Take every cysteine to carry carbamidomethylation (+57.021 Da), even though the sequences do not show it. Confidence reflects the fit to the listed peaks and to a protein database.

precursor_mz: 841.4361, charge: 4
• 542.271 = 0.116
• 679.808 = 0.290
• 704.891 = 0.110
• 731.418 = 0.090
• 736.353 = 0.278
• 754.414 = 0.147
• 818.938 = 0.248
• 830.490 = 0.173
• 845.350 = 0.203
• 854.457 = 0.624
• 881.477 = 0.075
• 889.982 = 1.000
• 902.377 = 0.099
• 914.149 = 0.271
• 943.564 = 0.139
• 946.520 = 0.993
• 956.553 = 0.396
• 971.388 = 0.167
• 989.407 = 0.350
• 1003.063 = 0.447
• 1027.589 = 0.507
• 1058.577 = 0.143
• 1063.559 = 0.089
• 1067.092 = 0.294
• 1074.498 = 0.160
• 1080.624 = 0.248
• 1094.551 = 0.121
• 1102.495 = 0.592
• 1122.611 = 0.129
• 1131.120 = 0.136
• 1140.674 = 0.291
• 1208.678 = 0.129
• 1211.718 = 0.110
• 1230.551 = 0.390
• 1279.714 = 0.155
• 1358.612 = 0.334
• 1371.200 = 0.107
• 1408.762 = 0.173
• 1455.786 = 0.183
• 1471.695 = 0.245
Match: [+42.0106]-MESNRGQGSIQQLLAAEVEAQHIVNAARTAK (near certain)
Modifications: acetylation on the N-terminus
Formula: C140H236N46O48S
Theoretical neutral mass: 3361.7161 Da
Explained intensity: 80%
Cleavages seen: 18 of 30
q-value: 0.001
Residues whose order the peaks leave open: M1-Q7, N25-K31
Peak assignments:
| m/z | ion |
|---|---|
| 731.42 | y7 |
| 830.49 | y8 |
| 943.56 | y9 |
| 1080.62 | y10 |
| 1208.68 | y11 |
| 1279.71 | y12 |
| 1408.76 | y13 |
| 704.89 | y13^2 |
| 754.41 | y14^2 |
| 818.94 | y15^2 |
| 854.46 | y16^2 |
| 889.98 | y17^2 |
| 946.52 | y18^2 |
| 1003.06 | y19^2 |
| 1067.09 | y20^2 |
| 1131.12 | y21^2 |
| 845.35 | b7 |
| 902.38 | b8 |
| 989.41 | b9 |
| 1102.50 | b10 |
| 1230.55 | b11 |
| 1358.61 | b12 |
| 679.81 | b12^2 |
| 1471.70 | b13 |
| 736.35 | b13^2 |
| 881.48 | y17-17^2 |
| 1058.58 | y20-17^2 |
| 1122.61 | y21-17^2 |
| 971.39 | b9-18 |
| 1074.50 | a10 |

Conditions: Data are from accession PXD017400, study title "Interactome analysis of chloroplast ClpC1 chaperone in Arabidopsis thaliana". organism=Arabidopsis thaliana. Recorded for this sample: material: rosette leaf, StrepTactin affinity eluate. Peptides were generated by digestion with trypsin. The mass spectrometer was Q Exactive.